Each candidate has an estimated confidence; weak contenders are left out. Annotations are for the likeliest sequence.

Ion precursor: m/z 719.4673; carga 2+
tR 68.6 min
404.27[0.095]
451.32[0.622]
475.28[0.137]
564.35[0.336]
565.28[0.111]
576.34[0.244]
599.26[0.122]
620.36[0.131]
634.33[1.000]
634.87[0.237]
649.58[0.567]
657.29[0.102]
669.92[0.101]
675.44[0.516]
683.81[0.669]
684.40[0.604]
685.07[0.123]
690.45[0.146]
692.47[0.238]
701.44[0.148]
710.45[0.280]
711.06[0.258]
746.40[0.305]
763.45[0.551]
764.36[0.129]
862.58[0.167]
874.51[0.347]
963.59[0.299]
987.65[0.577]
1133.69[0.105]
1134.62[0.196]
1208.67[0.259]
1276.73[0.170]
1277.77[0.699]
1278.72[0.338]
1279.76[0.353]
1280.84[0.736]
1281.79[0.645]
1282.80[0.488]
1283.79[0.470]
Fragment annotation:
451.32 y1 +K[TMTpro]
564.35 y2 +L
692.47 y3 +Q
763.45 y4 +A
862.58 y5 +V
963.59 y6 +T
475.28 b2 +[TMTpro]-GL
576.34 b3 +T
675.44 b4 +V
746.40 b5 +A
874.51 b6 +Q
987.65 b7 +L
710.45 precursor-H2O++
565.28 y2 13C
764.36 y4 13C
Likeliest peptide: [TMTpro]-GLTVAQLK[TMTpro]
Match confidence: 0.99
Modifications: a TMTpro tag on the N-terminus and a TMTpro tag on K8; Elemental formula: C53[13C]14H118N12[15N]4O17; Monoisotopic mass: 1436.9212 Da; Error: -0.8 ppm; Intensity explained: 36%; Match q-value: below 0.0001; Protein match: Large ribosomal subunit protein uL10 (rplJ, A0ABY3WEV8); Protein's organism: Streptomyces formicae; Measured neutral mass: 1436.920 Da; Order not shown by the fragments: G1-L2

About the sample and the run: Taxon: Streptomyces formicae. Proteins were subjected to digestion with trypsin. Spectra were recorded on Orbitrap Eclipse using CID fragmentation. The fragment scans are low resolution (about ±0.5 m/z).